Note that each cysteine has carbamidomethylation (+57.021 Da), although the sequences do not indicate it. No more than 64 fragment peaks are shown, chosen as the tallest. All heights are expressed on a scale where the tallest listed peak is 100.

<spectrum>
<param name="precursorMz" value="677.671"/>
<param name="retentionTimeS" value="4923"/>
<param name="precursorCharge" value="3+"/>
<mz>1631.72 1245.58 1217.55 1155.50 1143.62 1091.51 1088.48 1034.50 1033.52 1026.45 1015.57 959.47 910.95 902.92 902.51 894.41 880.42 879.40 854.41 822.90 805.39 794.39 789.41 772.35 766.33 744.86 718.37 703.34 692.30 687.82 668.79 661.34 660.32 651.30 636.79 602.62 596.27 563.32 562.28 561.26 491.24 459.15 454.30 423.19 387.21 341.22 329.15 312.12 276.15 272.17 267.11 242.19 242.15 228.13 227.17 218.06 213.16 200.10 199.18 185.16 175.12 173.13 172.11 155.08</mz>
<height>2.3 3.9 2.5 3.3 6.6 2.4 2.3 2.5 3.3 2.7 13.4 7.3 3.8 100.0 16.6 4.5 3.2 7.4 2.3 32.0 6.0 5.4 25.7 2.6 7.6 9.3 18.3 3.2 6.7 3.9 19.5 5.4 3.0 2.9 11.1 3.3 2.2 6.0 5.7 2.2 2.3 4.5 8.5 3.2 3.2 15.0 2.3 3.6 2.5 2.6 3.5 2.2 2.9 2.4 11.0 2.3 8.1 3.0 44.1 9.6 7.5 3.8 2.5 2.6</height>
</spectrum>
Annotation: y1 175.12 | y5 692.30 | y6 805.39 | y10 1245.58 | y12 2+ 744.86 | y13 2+ 794.39 | y14 2+ 822.90 | y15 2+ 902.92 | y16 2+ 959.47 | b2 227.17 | b3 387.21 | y15-NH3 2+ 894.41 | b9-NH3 2+ 491.24 | b12-H2O 2+ 661.34 | a2 199.18 | internal-CG 218.06
Candidate: LICGVSRPDEVLECVER (prob. 99%)
Mods: only the fixed ones
Calculated monoisotopic mass: 2029.9925 Da
Matched intensity: 48%
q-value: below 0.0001
Species: Cricetulus griseus
Probable co-eluting peptide: IVQLLAGVADQTK [z=2] - b2 213.16 | b3 341.22 | b4 454.30 | y5 562.28 | y7 718.37 | y8 789.41

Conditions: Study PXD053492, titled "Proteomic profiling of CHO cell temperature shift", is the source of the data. The sample was prepared from Cricetulus griseus. The proteins were cleaved with trypsin. Spectra were recorded on Orbitrap Eclipse using HCD fragmentation.